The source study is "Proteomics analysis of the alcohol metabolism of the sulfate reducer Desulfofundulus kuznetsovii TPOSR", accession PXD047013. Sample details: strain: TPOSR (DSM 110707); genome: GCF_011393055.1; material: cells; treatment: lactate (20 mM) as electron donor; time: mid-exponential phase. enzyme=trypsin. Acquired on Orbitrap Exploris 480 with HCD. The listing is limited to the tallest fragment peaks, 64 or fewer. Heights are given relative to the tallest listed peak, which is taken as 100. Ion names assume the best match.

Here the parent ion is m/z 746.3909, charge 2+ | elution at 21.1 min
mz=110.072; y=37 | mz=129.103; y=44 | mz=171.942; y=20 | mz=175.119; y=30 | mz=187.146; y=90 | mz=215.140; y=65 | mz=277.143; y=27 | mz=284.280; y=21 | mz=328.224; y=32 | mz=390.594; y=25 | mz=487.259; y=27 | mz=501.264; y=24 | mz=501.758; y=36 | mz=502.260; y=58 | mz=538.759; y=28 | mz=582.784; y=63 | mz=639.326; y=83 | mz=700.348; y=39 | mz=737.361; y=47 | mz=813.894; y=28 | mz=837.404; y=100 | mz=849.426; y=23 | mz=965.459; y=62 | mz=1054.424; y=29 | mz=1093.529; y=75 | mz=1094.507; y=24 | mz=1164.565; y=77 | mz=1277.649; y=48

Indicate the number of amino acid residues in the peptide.
It has 12 residues.

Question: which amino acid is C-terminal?
Residue: arginine (R).

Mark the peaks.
{"imm(H)": 110.07, "y1": 175.12, "a2": 187.15, "b2": 215.14, "b3": 328.22, "y8-NH3(2+)": 538.76, "y9(2+)": 582.78, "y10(2+)": 639.33, "y5": 700.35, "y6": 837.40, "y7": 965.46, "y8": 1093.53, "y9": 1164.57, "y10": 1277.65}

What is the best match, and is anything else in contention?
#1 TILAQQHYNTFR [very high]

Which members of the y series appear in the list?
y1, y5, y6, y7, y8, y9 and y10.

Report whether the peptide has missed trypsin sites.
None were missed.

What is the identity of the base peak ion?
m/z 837.404 is labelled y6, which refers to the last 6 residues (HYNTFR), charge 1+.

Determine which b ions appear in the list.
b2 and b3.